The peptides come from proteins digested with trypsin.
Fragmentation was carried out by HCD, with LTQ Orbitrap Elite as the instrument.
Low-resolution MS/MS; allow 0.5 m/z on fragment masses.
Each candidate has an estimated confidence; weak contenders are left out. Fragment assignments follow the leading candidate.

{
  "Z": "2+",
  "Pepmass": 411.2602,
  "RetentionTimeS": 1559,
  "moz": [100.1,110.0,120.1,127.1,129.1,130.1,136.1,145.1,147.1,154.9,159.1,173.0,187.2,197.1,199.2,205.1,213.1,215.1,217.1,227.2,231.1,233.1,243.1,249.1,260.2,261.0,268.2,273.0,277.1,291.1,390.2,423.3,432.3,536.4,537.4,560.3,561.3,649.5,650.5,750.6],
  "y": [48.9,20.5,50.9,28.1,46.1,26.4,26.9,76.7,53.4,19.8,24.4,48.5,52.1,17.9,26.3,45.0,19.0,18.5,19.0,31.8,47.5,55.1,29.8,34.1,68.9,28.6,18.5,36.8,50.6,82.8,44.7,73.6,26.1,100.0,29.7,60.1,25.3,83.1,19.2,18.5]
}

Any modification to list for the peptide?
No, there is none to report.

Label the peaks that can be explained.
147.1: y1
260.2: y2
423.3: y3
536.4: y4
649.5: y5
750.6: y6
173.0: b2
129.1: y1-H2O
243.1: y2-NH3
154.9: b2-H2O
268.2: b3-H2O
145.1: a2
136.1: imm(Y)
537.4: y4 M+1
650.5: y5 M+1

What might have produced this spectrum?
ATILYIK
Estimated confidence: very strong, 99%

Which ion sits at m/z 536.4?
Ion y4 is the peak at m/z 536.4: the last 4 residues (LYIK), charge 1+.

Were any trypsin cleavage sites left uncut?
None were missed.

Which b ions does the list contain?
b2.